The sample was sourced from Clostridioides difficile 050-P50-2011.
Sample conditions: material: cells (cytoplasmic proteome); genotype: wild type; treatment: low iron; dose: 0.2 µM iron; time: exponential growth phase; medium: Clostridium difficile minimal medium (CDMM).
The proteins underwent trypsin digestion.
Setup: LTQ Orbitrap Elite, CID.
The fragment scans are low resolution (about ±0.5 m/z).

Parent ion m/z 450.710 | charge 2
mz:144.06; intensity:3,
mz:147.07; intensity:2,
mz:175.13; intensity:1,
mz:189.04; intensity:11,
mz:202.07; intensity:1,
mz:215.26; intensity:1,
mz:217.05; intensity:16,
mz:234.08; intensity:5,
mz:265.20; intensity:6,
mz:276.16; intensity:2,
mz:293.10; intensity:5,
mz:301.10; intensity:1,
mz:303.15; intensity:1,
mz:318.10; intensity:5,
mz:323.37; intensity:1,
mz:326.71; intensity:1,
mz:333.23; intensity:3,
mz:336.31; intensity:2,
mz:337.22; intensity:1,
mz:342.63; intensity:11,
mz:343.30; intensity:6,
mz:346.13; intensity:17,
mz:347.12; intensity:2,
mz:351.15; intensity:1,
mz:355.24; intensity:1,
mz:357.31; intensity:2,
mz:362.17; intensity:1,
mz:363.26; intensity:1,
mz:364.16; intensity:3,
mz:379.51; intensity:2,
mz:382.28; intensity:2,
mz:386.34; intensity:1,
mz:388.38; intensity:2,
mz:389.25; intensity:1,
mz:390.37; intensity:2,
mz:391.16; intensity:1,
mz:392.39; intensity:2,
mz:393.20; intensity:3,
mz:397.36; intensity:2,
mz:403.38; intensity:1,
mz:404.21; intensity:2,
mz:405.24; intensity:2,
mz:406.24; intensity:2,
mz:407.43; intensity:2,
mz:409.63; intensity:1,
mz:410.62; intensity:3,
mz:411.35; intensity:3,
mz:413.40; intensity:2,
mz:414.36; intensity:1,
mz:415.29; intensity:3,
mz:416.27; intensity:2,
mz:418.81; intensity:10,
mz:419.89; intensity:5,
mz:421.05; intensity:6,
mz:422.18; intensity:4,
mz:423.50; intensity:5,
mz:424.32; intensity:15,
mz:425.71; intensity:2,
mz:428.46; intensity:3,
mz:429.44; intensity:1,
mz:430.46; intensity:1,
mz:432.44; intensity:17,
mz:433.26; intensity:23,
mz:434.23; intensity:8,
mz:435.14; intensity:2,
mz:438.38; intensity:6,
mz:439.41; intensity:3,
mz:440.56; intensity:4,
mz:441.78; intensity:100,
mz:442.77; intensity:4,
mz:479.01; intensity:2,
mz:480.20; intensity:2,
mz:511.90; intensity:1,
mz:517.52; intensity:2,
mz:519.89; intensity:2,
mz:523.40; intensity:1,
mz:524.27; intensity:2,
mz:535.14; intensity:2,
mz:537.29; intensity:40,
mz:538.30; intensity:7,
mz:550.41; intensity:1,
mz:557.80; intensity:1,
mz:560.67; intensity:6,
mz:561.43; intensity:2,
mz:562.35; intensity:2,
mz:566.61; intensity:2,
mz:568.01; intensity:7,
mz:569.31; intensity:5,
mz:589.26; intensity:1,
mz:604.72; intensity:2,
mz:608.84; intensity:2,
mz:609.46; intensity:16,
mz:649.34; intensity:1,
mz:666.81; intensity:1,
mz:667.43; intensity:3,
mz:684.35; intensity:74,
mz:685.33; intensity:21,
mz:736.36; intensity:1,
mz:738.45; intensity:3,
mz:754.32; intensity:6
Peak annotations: 147.07 [y1 +K], 234.08 [y2 +S], 333.23 [y3 +V], 537.29 [y5 +GM[Oxidation]], 684.35 [y6 +F], 342.63 [y6^2+], 217.05 [b2 +DT], 364.16 [b3 +F], 421.05 [b4 +G], 754.32 [b7 +M[Oxidation]VS], 346.13 [b3-18], 189.04 [a2], 441.78 [parent-18^2+], 538.30 [y5 isotope], 685.33 [y6 isotope]
First choice: DTFGM[Oxidation]VSK
Probability correct: 0.99
Runners-up: none in contention
Mods: oxidation on M5 | Chemical formula: C38H61N9O14S | Calculated monoisotopic mass: 899.4059 Da | Matched intensity: 54% | Bond coverage: 6 of 7 | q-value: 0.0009 | From protein: Precursor of the S-layer proteins (slpA, Q183M8) | Taxon: Clostridioides difficile | Measured neutral mass: 899.405 Da | Residues whose order the peaks leave open: D1-T2